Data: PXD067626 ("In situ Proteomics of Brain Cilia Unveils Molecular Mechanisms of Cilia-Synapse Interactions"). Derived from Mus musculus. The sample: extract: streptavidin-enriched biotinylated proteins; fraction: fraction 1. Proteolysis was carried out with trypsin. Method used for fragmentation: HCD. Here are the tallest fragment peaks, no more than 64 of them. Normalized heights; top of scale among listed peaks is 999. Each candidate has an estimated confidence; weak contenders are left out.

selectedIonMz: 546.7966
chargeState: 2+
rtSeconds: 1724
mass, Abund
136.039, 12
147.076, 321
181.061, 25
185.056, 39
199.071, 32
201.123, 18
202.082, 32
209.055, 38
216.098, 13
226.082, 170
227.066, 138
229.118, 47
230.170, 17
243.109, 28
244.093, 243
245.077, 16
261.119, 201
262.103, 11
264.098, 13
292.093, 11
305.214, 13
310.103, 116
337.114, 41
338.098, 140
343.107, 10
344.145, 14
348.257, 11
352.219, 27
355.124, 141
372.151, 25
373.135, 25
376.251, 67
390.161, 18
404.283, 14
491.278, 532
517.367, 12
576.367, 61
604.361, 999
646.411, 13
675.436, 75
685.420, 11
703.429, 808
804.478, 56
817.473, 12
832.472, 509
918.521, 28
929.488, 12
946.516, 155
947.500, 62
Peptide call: (tmtpro)-ADIVENQ (99%)
Modified residues: a TMTpro tag on the N-terminus
Calculated mass: 1091.5783 Da
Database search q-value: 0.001
Protein's organism: Mus musculus
Neutral mass: 1091.579 Da
Order not fixed by the main ion series: none
Peak identities: 604.361 = b3; 703.429 = b4; 491.278 = b2; 832.472 = b5; 147.076 = y1; 244.093 = y2-NH3; 261.119 = y2; 946.516 = b6; 675.436 = a4; 376.251 = b1; 576.367 = a3; 804.478 = a5; 229.118 = int DI; 918.521 = a6; 243.109 = y2-H2O; 372.151 = y3-H2O; 373.135 = y3-NH3; 390.161 = y3; 201.123 = int DI-CO; 305.214 = intact tag; 929.488 = b6-NH3; 685.420 = b4-H2O; 348.257 = a1